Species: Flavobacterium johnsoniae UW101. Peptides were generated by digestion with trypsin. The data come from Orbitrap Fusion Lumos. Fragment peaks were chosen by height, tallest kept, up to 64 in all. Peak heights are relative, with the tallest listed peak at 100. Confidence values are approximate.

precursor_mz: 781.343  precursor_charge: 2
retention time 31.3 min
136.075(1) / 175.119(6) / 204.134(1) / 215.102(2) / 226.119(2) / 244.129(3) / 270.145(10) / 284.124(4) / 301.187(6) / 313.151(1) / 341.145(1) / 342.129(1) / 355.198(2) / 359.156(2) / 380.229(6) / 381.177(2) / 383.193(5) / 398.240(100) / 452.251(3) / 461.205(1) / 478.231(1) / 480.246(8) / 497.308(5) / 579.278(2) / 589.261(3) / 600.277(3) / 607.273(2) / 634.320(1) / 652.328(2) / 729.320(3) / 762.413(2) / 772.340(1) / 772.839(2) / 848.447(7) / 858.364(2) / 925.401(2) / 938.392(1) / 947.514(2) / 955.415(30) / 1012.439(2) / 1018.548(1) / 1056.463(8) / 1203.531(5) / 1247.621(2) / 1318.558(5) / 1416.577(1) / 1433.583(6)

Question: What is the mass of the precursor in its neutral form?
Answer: Multiplying (m/z − 1.00728) by 2 gives a neutral mass of 1560.671 Da.

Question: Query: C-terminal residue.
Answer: The residue is arginine (R).

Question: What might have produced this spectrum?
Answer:
1. KDDFTPEEFYDR - near certain

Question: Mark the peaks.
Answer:
- 136.075: immonium Y
- 175.119: y1
- 226.119: b2-H2O
- 244.129: b2
- 341.145: b3-H2O
- 342.129: b3-NH3
- 359.156: b3
- 461.205: internal-DFTP
- 579.278: a5
- 589.261: b5-H2O
- 600.277: y4
- 607.273: b5
- 729.320: y5
- 772.340: p-H2O++
- 772.839: p-H2O++ isotope
- 858.364: y6
- 938.392: y7-NH3
- 955.415: y7
- 1056.463: y8
- 1203.531: y9
- 1318.558: y10
- 1433.583: y11

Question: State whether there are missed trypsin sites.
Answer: 1 (after K1).

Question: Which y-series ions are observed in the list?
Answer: y1, y4, y5, y6, y7, y8, y9, y10 and y11.